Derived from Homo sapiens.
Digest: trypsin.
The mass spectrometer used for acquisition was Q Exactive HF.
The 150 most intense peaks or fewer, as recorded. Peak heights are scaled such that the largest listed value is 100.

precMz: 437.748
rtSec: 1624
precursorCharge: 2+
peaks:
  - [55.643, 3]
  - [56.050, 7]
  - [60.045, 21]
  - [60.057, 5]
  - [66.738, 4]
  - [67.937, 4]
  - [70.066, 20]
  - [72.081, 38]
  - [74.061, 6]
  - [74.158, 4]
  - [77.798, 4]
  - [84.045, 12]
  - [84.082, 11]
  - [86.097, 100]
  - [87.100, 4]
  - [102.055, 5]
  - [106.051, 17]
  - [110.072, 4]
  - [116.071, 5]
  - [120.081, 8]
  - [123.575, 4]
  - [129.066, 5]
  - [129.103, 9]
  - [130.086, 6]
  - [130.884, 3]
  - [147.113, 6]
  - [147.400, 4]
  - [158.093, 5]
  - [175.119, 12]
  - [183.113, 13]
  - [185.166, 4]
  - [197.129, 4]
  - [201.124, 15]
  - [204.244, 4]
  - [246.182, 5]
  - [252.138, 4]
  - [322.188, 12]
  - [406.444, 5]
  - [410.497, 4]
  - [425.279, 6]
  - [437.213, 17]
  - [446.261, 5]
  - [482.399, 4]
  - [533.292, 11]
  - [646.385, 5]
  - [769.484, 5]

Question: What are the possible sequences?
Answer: EVLSAEVK
Probability: 0.98

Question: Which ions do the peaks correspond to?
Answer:
- y1, 147.113
- y2, 246.182
- y4, 446.261
- y5, 533.292
- y6, 646.385
- y1-H2O, 129.103
- y1-NH3, 130.086
- a1, 102.055
- a2, 201.124
- imm. S, 60.045
- imm. V, 72.081
- imm. E-H2O, 84.045
- imm. K-NH3, 84.082
- imm. L/I, 86.097
- imm. L/I isotope, 87.100

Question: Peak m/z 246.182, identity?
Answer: It is y2 at m/z 246.182: the last 2 residues (VK), charge 1+.

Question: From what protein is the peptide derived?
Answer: GRIP and coiled-coil domain-containing protein 2 (GCC2, Q8IWJ2), residues 681 to 688.